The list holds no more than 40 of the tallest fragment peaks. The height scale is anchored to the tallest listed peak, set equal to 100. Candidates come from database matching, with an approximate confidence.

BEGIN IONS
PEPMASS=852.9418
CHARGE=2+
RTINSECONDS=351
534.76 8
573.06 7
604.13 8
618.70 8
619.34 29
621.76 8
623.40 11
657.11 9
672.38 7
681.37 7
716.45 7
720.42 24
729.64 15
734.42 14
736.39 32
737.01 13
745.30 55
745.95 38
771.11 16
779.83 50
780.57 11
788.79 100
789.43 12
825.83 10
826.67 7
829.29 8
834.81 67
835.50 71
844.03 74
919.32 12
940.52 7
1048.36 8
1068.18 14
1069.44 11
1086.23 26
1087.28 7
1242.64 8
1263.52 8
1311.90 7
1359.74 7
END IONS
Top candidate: KSPENTEGKDGSKVTK
How sure: 90%
Runners-up: n/a
PTMs: none
Chemical formula: C70H121N21O28
Explained intensity: 55%
Protein match: High mobility group nucleosome-binding domain-containing protein 3 (HMGN3, Q15651)
Position in protein: 5-20
Organism: Homo sapiens
Observed mass: 1703.869 Da
Order taken from the database: P3-E4, N5-T6, G8-K9, G11-K16
Assigned peaks:
619.34: y6
734.42: y7 +D
919.32: y9 +GK
1048.36: y10 +E
1263.52: y12 +NT
745.30: y14(2+) +PE
788.79: y15(2+) +S
657.11: b6
1086.23: b10
623.40: y12-18(2+)
736.39: y14-18(2+)
1068.18: b10-18
1069.44: b10-17
779.83: b15(2+) or y15-18(2+)
844.03: precursor-18(2+)
1087.28: b10 13C

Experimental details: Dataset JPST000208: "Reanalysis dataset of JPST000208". Origin (species): Homo sapiens. Experimental condition: material: cultured cells; health: colorectal cancer; mixed cell lines: SW480 (non-metastatic) and SW620 (metastatic). The proteins underwent trypsin digestion. Instrument: LTQ Orbitrap Velos. Expect fragment mass errors of up to 0.5 m/z.